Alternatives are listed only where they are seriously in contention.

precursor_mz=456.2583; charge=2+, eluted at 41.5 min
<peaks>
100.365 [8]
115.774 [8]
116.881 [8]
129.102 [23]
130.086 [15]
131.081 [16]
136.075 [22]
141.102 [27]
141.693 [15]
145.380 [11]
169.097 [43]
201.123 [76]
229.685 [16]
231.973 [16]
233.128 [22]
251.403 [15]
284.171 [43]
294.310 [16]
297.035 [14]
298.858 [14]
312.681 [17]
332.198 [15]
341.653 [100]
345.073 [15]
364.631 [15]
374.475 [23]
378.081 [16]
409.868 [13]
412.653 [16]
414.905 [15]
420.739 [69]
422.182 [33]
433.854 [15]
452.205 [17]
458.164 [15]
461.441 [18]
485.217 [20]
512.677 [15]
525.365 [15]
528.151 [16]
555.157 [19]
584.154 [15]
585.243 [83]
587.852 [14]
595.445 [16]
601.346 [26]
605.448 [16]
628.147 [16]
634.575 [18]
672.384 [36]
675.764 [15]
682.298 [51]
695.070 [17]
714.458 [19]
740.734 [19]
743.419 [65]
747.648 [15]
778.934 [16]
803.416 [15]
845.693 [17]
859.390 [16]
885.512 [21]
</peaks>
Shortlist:
1. APAAGFLHK 0.99
Modifications: none
Chemical formula: C43H66N12O10
Matched intensity: 24%
Bonds covered: 5 of 8
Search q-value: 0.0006
Annotated peaks: 420.739 y8++, 743.419 y7+, 169.097 b2+, 284.171 y2+, 672.384 y6+, 141.102 a2+, 601.346 y5+, 129.102 y1-H2O+, 130.086 y1-NH3+

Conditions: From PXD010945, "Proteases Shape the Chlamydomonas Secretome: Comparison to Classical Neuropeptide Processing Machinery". Species sampled: Chlamydomonas reinhardtii. Soluble mating secretome separated by SDS-PAGE, gel slices in-gel digested with trypsin; nanoUPLC C18 reversed-phase, 3-35% acetonitrile gradient, Orbitrap Fusion DDA; Mascot search. Conditions of this sample: material: soluble secretome of mating gametes; extract: SDS-PAGE gel slice, tryptic digest. Protein cleavage by trypsin. Recorded on Orbitrap Fusion.